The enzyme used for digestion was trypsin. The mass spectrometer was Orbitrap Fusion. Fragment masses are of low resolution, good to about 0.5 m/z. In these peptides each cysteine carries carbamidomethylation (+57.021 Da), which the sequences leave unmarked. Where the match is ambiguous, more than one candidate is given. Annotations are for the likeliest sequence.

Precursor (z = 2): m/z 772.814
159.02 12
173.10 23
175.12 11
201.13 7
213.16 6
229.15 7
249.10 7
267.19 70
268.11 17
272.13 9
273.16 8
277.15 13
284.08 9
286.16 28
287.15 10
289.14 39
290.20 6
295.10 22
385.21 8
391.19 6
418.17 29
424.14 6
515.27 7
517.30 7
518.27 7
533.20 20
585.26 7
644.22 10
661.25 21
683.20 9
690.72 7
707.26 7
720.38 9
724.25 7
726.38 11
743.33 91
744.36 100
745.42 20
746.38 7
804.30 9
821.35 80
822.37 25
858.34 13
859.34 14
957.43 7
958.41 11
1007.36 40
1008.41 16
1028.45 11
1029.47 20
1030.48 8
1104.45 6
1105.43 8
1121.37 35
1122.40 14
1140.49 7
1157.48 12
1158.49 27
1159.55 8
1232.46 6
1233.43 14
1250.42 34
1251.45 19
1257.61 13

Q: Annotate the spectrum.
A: {"821.35": "y6", "267.19": "a2", "1007.36": "y7", "289.14": "y2", "1121.37": "y8", "1250.42": "y9", "418.17": "y3", "822.37": "y6 iso1", "295.10": "b2", "661.25": "y5", "533.20": "y4", "1251.45": "y9 iso1", "1008.41": "y7 iso1", "1233.43": "y9-17", "1122.40": "y8 iso1", "277.15": "b2-18", "159.02": "immonium W", "175.12": "y1", "644.22": "y5-17", "804.30": "y6-17", "272.13": "y2-17", "724.25": "b5", "515.27": "y4-18", "707.26": "b5-17", "1232.46": "y9-18", "1104.45": "y8-17", "424.14": "b3"}

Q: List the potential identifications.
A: FFENWCQDENR, 99%